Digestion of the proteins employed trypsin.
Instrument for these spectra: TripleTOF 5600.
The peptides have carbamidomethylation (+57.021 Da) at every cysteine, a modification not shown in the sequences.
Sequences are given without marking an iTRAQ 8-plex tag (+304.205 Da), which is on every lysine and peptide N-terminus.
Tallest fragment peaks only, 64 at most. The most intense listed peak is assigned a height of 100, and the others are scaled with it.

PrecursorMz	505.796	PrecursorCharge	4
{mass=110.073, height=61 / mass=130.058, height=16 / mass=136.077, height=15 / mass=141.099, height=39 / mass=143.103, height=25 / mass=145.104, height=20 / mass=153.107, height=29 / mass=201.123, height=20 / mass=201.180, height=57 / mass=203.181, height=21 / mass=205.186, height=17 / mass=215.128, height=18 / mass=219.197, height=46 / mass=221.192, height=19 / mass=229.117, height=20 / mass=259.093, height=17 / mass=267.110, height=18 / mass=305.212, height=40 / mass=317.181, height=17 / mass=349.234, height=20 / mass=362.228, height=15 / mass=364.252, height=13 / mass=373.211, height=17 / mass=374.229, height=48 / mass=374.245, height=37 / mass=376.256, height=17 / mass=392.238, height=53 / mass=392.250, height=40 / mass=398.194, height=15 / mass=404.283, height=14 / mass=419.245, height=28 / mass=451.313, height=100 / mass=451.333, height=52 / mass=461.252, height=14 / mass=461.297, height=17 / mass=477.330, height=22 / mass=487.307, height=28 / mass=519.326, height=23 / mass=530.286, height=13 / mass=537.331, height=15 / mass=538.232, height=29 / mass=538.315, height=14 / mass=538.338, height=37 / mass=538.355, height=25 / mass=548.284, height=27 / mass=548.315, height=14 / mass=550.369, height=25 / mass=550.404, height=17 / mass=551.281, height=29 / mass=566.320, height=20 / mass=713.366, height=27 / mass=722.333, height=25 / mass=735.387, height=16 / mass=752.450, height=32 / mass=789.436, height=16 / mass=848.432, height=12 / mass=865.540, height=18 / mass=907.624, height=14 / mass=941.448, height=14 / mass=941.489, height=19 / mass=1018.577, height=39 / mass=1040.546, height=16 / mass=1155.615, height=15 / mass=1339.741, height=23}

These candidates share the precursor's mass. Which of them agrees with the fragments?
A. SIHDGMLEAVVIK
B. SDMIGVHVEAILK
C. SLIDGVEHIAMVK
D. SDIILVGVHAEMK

Option C: SLIDGVEHIAMVK. Matched fragment ions of the b and y series: 3 for A, 2 for B, 8 for C and 3 for D.

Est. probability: 0.99
Explained peaks:
110.073  imm(H)
305.212  intact tag
364.252  a1
392.250  b1
451.313  y1
477.330  a2
487.307  b2-H2O
566.320  y7^2+
752.450  y4
865.540  y5
1018.577  b7
1155.615  b8
1339.741  b10